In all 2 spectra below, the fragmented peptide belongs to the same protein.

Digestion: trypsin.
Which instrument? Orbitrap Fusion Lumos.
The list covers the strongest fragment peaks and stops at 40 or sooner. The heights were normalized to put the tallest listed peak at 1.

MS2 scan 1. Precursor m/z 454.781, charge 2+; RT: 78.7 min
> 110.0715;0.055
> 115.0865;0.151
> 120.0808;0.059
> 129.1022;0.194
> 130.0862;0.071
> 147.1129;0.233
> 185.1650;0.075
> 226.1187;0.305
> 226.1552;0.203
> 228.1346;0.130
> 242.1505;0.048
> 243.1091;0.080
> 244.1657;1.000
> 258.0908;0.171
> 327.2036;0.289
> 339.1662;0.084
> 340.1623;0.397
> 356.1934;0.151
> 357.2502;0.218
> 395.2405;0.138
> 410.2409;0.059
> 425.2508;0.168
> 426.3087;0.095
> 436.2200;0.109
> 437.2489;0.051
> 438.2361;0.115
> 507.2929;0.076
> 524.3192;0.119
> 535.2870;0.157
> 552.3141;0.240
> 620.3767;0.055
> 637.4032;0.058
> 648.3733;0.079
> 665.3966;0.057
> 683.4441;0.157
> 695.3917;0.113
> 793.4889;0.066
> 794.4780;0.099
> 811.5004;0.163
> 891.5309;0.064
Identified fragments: 147.11 [y1], 244.17 [y2], 357.25 [y3], 683.44 [y6], 811.50 [y7], 226.12 [b2], 340.16 [b3], 552.31 [b5], 665.40 [b6], 129.10 [y1-H2O], 130.09 [y1-NH3], 226.16 [y2-H2O], 794.48 [y7-NH3], 436.22 [b4-NH3], 535.29 [b5-NH3], 648.37 [b6-NH3], 524.32 [a5], 637.40 [a6], 228.13 [NL internal], 243.11 [QN internal], 327.20 [NLV internal], 356.19 [QNL internal]
First choice: PQNLVLPK
Confidence: 0.99

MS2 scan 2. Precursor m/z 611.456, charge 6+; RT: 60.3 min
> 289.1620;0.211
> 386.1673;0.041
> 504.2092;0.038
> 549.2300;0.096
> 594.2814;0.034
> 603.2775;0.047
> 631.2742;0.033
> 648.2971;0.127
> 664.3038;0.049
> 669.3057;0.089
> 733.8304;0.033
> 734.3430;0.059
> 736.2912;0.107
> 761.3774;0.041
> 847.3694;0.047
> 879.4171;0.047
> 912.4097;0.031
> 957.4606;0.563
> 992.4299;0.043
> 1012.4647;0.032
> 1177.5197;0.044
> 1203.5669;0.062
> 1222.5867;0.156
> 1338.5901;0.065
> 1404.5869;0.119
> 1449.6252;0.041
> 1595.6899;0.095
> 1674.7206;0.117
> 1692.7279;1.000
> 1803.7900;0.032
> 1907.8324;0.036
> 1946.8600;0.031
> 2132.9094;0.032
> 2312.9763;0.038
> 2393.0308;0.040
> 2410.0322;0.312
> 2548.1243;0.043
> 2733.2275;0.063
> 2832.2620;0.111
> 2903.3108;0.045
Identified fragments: 289.16 [y2], 664.30 [y5], 957.46 [y7], 1338.59 [y10], 733.83 [y11++], 1595.69 [y12], 1692.73 [y13], 1907.83 [y15], 2312.98 [y18], 2410.03 [y19], 2733.23 [y22], 2832.26 [y23], 2903.31 [y24], 386.17 [b4], 549.23 [b5], 648.30 [b6], 761.38 [b7], 1449.63 [y11-NH3], 1674.72 [y13-H2O], 1803.79 [y14-NH3], 2132.91 [y17-NH3], 2393.03 [y19-NH3], 631.27 [b6-NH3], 736.29 [PEQHED internal]
First choice: AGQEYVLAVSVHPYQNSQPEQHEDHRPYDNR
Confidence: 0.99

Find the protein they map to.
Hemocyanin C-terminal domain-containing protein (g.21748, A0A1B6F5E8, Cuerna arida).

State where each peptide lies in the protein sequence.
PQNLVLPK (186-193), AGQEYVLAVSVHPYQNSQPEQHEDHRPYDNR (197-227).

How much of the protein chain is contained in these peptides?
In residues: 39 of 268, or 15%.